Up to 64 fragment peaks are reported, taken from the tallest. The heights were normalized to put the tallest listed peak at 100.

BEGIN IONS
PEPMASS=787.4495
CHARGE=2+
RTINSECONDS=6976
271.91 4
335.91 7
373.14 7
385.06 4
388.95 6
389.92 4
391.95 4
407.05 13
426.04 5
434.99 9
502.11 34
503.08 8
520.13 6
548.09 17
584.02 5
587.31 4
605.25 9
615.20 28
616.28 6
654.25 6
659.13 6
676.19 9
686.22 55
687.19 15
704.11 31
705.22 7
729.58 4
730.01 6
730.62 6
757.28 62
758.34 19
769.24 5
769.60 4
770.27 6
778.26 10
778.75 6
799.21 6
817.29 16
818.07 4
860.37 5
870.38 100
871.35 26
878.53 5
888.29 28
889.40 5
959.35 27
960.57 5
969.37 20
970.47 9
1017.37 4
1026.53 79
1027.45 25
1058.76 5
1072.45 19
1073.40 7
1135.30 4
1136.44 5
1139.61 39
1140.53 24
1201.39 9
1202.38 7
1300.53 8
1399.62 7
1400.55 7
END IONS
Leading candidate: YDGVLGVLAALEVVR
Conf.: 0.65
Also possible: YDGVLGVLAAIEVVR - 0.30
Identified fragments for the leading candidate:
- b(3), 335.91
- y(3), 373.14
- a(4), 407.05
- b(4), 434.99
- y(4), 502.11
- y(4) isotope, 503.08
- a(5), 520.13
- b(5), 548.09
- b(6), 605.25
- y(5), 615.20
- y(5) isotope, 616.28
- a(7), 676.19
- y(6), 686.22
- y(6) isotope, 687.19
- b(7), 704.11
- b(7) isotope, 705.22
- y(7), 757.28
- y(7) isotope, 758.34
- parent-H2O^2+, 778.26
- b(8)-H2O, 799.21
- b(8), 817.29
- a(9), 860.37
- y(8), 870.38
- y(8) isotope, 871.35
- b(9), 888.29
- b(9) isotope, 889.40
- b(10), 959.35
- y(9), 969.37
- y(9) isotope, 970.47
- y(10), 1026.53
- y(10) isotope, 1027.45
- b(11), 1072.45
- b(11) isotope, 1073.40
- y(11), 1139.61
- y(11) isotope, 1140.53
- b(12), 1201.39
- b(12) isotope, 1202.38
- b(13), 1300.53
- b(14), 1399.62
- b(14) isotope, 1400.55

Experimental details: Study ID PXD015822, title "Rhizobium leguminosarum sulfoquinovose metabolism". The sample derives from Rhizobium cf. leguminosarum. Recorded for this sample: material: whole cell lysate; treatment: sulfoquinovose. Enzymatic digestion was performed using trypsin. Fragmentation: CID; instrument: LTQ Orbitrap Elite. MS2 resolution: low (0.5 m/z tolerance).